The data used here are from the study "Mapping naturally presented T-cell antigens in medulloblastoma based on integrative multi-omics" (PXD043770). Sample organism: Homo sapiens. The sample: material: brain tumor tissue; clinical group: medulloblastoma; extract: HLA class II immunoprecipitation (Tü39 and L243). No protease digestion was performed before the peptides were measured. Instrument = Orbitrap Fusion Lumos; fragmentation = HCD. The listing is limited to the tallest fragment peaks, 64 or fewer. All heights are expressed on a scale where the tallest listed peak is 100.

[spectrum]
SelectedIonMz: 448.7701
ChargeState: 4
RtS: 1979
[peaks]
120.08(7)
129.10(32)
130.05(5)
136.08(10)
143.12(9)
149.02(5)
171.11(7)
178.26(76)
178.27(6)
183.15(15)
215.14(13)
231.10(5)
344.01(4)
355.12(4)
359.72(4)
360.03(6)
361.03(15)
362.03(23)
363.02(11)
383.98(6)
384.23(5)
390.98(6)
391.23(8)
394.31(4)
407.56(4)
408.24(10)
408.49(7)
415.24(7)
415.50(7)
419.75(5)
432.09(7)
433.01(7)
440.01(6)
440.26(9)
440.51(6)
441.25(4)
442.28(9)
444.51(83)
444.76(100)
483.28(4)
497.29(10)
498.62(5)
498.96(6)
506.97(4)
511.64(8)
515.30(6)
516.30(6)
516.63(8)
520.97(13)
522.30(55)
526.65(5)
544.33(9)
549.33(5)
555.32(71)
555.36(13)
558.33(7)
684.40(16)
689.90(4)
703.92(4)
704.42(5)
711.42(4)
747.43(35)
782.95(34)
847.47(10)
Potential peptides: {"KVASFRKKYELRAPV": "99%"}
Mods: none; Error: -0.4 ppm; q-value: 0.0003; Protein match: Phosphatidylethanolamine-binding protein 1 (PEBP1, P30086); Position in protein: 150-164; Neutral mass: 1791.051 Da; Order not fixed by the main ion series: F5-K8, R12-A13, P14-V15
Peak labels: 444.76 (p-NH3++++ isotope) | 444.51 (p-NH3++++) | 555.32 (y14+++) | 522.30 (y13+++) | 747.43 (y12++) | 782.95 (y13++) | 684.40 (y6) | 555.36 (y5) | 215.14 (y2) | 136.08 (immonium Y) | 847.47 (y7) | 143.12 (VA-CO internal) | 442.28 (y4) | 171.11 (VA internal) | 120.08 (immonium F) | 515.30 (b5-H2O) | 498.96 (y12+++ isotope) | 526.65 (b13+++) | 704.42 (y11++ isotope) | 498.62 (y12+++) | 703.92 (y11++)